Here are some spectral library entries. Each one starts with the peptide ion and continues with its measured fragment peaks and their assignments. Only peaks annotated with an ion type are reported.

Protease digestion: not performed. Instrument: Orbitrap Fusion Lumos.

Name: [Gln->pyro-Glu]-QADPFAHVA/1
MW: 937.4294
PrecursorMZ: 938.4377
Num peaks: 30
110.071 70 imm. H
120.080 3 imm. F
181.108 15 int. AH-CO
189.122 4 y2
209.103 30 int. AH
209.139 34 int. HV-CO
217.133 25 int. PF-CO
237.134 48 int. HV
245.127 7 int. PF
298.101 2 b3
308.171 23 y3-H2O
316.164 15 int. PFA
326.181 62 y3
356.171 9 int. FAH
367.160 8 a4
395.155 78 b4
397.218 19 y4
431.193 3 int. ADPF
453.222 49 int. PFAH
455.239 4 int. FAHV
514.228 77 a5
542.223 96 b5
544.289 4 y5
552.291 24 int. PFAHV
613.261 33 b6
641.338 46 y6
722.323 65 a7
750.318 100 b7
821.396 14 a8
849.387 19 b8
ID confidence: 99%